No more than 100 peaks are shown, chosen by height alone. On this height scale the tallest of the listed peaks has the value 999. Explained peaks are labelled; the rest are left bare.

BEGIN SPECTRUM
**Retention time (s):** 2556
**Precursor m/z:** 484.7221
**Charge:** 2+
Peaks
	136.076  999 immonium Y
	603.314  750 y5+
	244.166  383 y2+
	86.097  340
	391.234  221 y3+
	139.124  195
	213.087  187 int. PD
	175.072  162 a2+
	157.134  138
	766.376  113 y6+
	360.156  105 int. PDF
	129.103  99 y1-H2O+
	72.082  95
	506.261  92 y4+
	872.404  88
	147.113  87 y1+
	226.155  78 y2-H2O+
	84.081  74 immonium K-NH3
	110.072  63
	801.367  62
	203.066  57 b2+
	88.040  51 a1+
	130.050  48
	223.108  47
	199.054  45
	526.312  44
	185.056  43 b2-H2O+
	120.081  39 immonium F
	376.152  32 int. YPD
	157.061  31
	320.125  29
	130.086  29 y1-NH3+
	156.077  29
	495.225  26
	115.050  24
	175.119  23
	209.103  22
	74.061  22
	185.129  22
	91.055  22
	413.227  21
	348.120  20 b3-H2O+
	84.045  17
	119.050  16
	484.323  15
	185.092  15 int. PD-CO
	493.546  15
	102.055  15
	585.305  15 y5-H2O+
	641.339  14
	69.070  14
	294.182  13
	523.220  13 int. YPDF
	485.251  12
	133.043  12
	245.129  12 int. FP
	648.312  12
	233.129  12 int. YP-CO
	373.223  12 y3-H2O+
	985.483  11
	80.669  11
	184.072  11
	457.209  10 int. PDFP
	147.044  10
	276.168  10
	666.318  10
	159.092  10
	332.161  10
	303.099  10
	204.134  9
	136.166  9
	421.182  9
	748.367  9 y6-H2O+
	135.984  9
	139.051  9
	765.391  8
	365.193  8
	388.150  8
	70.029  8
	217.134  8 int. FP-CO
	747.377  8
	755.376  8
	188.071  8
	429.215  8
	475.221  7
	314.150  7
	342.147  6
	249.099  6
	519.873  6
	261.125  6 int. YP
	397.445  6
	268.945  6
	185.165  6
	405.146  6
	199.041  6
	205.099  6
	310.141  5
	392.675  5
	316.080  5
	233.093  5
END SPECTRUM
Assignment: DSYPDFPK (prob. 99%)
Molecular formula: C45H61N9O15 | Precursor mass error: +1.0 ppm | Cleavages seen: 6 of 7 | Precursor neutral mass: 967.430 Da | Stretches of unproven order: D1-S2

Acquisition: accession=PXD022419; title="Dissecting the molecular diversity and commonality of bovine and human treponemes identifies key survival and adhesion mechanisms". Experimental condition: organism: Treponema phagedenis; material: cell pellet. The protein sample was treated with trypsin for digestion. Spectrometer: Q Exactive.